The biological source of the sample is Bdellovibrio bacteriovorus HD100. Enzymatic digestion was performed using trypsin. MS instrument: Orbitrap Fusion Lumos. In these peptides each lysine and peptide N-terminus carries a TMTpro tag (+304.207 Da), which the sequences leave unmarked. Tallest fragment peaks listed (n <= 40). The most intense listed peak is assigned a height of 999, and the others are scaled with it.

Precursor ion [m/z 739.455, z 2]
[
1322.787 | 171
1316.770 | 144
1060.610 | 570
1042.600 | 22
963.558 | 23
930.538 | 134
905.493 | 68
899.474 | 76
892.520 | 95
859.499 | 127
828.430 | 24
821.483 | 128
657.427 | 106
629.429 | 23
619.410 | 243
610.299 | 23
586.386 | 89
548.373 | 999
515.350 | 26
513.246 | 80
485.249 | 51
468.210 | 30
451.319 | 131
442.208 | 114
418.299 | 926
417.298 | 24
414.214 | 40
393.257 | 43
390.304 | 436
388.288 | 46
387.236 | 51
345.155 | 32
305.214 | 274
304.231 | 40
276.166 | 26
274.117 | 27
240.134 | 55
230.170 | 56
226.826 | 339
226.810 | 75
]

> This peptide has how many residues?
Residue count: 8.

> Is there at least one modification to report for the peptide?
Negative.

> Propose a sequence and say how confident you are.
IPASWAPK (secure, 99%)

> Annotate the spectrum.
274.12  int SW
305.21  cleaved tag
345.16  int ASW
390.30  a1
418.30  b1
442.21  int PASW
451.32  y1
513.25  int PASWA
515.35  b2
548.37  y2
586.39  b3
610.30  int PASWAP
619.41  y3
859.50  b5
892.52  y5
930.54  b6
963.56  y6
1042.60  y7-H2O
1060.61  y7